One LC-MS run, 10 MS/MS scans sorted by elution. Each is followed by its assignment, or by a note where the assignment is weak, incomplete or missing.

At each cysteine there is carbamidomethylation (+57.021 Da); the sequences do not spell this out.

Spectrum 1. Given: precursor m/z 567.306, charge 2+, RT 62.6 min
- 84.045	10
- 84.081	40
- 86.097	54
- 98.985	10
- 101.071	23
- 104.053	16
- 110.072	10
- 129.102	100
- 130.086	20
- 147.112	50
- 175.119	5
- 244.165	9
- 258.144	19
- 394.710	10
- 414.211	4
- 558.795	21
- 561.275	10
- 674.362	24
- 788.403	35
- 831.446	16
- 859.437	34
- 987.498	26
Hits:
  ARADFLNAQK (confidence 99%)
PTMs: none | Monoisotopic mass: 1132.5989 Da | Matched intensity: 91% | Residues the ladder does not order: A1-D4
Peak annotations: 84.045 (imm(Q-NH3)), 84.081 (imm(K-NH3)), 86.097 (imm(L/I)), 101.071 (imm(Q)), 129.102 (y1-H2O), 130.086 (y1-NH3), 147.112 (y1), 258.144 (y2-NH3), 394.710 (b7^2), 414.211 (b4), 558.795 (precursor-NH3^2), 561.275 (b5), 674.362 (b6), 788.403 (b7), 831.446 (a8), 859.437 (b8), 987.498 (b9)

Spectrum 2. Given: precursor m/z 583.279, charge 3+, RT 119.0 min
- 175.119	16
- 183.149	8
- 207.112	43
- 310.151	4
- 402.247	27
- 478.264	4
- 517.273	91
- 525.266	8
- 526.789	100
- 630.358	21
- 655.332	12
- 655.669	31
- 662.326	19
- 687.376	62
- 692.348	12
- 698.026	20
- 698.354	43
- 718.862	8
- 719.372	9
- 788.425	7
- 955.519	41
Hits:
  SLHEDFSGSTGIDLNR (confidence 90%)
PTMs: none | Monoisotopic mass: 1746.8173 Da | Matched intensity: 38% | Residues the ladder does not order: S1-S9, L14-N15
Peak annotations: 175.119 (y1), 402.247 (y3), 517.273 (y4), 630.358 (y5), 687.376 (y6), 788.425 (y7)

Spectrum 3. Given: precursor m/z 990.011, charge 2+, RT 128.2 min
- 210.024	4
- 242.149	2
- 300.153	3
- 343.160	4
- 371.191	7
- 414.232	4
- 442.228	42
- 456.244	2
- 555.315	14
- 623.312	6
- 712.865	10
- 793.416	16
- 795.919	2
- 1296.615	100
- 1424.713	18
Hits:
  AAVEAIKPGAYDGLPYTSR (confidence 90%)
PTMs: none | Monoisotopic mass: 1978.0160 Da | Matched intensity: 96% | Residues the ladder does not order: A1-V3, P8-D12, G13-L14, P15-R19
Peak annotations: 242.149 (b3), 300.153 (int. AVE), 371.191 (b4), 414.232 (a5), 442.228 (b5), 555.315 (b6), 623.312 (y5), 712.865 (y13^2), 793.416 (y7), 795.919 (y15-H2O^2), 1296.615 (y12), 1424.713 (y13)

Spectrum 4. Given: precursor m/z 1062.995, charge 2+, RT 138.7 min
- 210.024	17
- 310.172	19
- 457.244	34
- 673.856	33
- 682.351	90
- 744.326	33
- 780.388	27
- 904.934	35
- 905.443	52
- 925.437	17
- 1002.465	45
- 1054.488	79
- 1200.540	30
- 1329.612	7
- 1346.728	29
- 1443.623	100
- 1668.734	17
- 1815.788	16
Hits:
  NSDGRVDVLEDENPGAFYK (confidence 90%)
PTMs: none | Monoisotopic mass: 2123.9760 Da | Matched intensity: 78% | Residues the ladder does not order: N1-D3, G4-D7, V8-D11, P14-A16, Y18-K19
Peak annotations: 310.172 (y2), 457.244 (y3), 682.351 (y6), 744.326 (b7), 904.934 (y16^2), 905.443 (y16^2 13C), 925.437 (y8), 1054.488 (precursor-NH3^2), 1200.540 (b11), 1329.612 (b12), 1443.623 (b13), 1668.734 (b16), 1815.788 (b17)

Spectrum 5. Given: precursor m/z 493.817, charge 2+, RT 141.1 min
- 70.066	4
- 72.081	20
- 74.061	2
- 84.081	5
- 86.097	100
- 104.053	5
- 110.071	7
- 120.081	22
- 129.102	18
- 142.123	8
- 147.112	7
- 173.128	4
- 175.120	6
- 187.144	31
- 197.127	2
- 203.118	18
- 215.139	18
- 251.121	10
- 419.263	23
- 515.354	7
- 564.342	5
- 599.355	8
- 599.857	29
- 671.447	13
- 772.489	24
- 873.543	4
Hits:
  LTTGVAALLK (confidence 99%)
PTMs: none | Monoisotopic mass: 985.6172 Da | Matched intensity: 63% | Residues the ladder does not order: G4-V5, A6-L9
Peak annotations: 72.081 (imm(V)), 74.061 (imm(T)), 84.081 (imm(K-NH3)), 86.097 (imm(L/I)), 129.102 (y1-H2O), 147.112 (y1), 187.144 (a2), 197.127 (b2-H2O), 215.139 (b2), 515.354 (y5), 671.447 (y7), 772.489 (y8), 873.543 (y9)

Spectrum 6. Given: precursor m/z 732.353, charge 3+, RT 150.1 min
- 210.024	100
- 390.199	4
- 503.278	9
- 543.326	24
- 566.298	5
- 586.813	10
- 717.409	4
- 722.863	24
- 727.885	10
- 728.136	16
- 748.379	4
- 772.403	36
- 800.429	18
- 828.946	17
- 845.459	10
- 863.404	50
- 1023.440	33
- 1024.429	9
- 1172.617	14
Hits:
  FRIEAMDCPTEQTLIQDK (confidence 90%)
PTMs: only the fixed ones | Monoisotopic mass: 2194.0398 Da | Matched intensity: 35% | Residues the ladder does not order: F1-M6, P9-E11, T13-L14, Q16-K18
Peak annotations: 390.199 (y3), 503.278 (y4), 586.813 (y10^2), 717.409 (y6), 748.379 (b6), 845.459 (y7), 863.404 (b7), 1023.440 (b8), 1172.617 (y10)

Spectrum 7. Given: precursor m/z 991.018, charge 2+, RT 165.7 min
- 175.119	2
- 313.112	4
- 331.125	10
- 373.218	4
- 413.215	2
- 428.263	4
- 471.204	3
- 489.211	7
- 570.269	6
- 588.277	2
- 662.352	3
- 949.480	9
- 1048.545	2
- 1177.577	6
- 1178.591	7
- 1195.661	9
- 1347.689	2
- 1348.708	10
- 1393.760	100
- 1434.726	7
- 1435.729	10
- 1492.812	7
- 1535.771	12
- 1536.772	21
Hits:
  TAQGMVPTPMAQNIIGPVR (confidence 90%)
PTMs: none | Monoisotopic mass: 1980.0285 Da | Matched intensity: 70% | Residues the ladder does not order: T1-M5, P7-T8, P9-I15, G16-V18
Peak annotations: 175.119 (y1), 428.263 (y4), 471.204 (b5-H2O), 489.211 (b5), 570.269 (b6-H2O), 588.277 (b6), 1195.661 (y11), 1393.760 (y13), 1492.812 (y14), 1535.771 (b15-H2O), 1536.772 (b15-NH3)
Another precursor seems to contribute: GGDTITSGLEVTWTSTPTR, 2+, precursor 989.99. Ions: 331.125 (b4), 373.218 (y3), 1048.545 (y9), 1177.577 (y10), 1347.689 (y12), 1434.726 (y13)

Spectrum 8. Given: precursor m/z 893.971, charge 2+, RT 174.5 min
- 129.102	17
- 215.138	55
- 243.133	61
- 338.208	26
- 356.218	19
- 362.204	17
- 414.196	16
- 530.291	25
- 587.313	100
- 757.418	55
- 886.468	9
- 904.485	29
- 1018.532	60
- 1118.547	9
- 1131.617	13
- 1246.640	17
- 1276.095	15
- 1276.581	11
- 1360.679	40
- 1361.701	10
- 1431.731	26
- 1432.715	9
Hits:
  EILANDINFGIGPAGTGK (confidence 99%)
PTMs: none | Monoisotopic mass: 1785.9261 Da | Matched intensity: 92% | Residues the ladder does not order: E1-I2, G10-I11, P13-A14, G15-K18
Peak annotations: 129.102 (y1-H2O), 215.138 (a2), 243.133 (b2), 338.208 (b3-H2O), 356.218 (b3), 362.204 (y4), 414.196 (int. LAND), 530.291 (y6), 587.313 (y7), 757.418 (y9), 886.468 (y10-H2O), 904.485 (y10), 1018.532 (y11), 1131.617 (y12), 1246.640 (y13), 1360.679 (y14), 1431.731 (y15)

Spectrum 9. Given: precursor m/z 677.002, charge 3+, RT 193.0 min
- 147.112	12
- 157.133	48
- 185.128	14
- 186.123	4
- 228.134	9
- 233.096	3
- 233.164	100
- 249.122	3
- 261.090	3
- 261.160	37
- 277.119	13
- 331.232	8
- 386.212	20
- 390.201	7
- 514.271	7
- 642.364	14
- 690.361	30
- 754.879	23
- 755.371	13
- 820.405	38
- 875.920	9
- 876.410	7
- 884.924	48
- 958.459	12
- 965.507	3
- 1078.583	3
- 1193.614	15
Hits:
  LFEMESVDLEFRSDALK (confidence 99%)
PTMs: none | Monoisotopic mass: 2027.9874 Da | Matched intensity: 87% | Residues the ladder does not order: S6-V7, E10-D14, A15-L16
Peak annotations: 147.112 (y1), 157.133 (int. AL-CO), 185.128 (int. AL), 233.096 (int. EM-CO), 233.164 (a2), 249.122 (int. FE-CO), 261.090 (int. EM), 261.160 (b2), 277.119 (int. FE), 331.232 (y3), 390.201 (b3), 690.361 (y12^2), 754.879 (y13^2), 820.405 (y14^2), 875.920 (y15-H2O^2), 876.410 (b15-H2O^2), 884.924 (y15^2), 958.459 (y16^2), 965.507 (y8), 1078.583 (y9), 1193.614 (y10)

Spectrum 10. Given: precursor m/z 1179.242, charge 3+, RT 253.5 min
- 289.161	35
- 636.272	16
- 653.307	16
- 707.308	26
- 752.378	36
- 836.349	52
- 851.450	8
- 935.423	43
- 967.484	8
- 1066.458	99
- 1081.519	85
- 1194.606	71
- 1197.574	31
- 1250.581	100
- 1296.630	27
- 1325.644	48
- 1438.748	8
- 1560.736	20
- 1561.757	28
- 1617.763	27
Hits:
  SEHWIVVSGMAVVVNDTQELM[+15.9949]LNTNESTFIR (confidence 75%)
  SEHWIVVSGM[+15.9949]AVVVNDTQELMLNTNESTFIR (confidence 15%)
The doubt is over which residue is modified.
Peak annotations, taking the likeliest candidate: 653.307 (b5), 752.378 (b6), 851.450 (b7), 967.484 (y8), 1081.519 (y9), 1194.606 (y10), 1197.574 (b11), 1296.630 (b12)

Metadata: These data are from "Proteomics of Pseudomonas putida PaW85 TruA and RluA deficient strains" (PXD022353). The sample analysed here came from Pseudomonas putida KT2440. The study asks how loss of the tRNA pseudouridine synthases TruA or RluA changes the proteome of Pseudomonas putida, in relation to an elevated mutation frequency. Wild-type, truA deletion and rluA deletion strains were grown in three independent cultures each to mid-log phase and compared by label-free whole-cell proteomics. The enzyme used for digestion was trypsin. The peptides were measured on LTQ Orbitrap XL.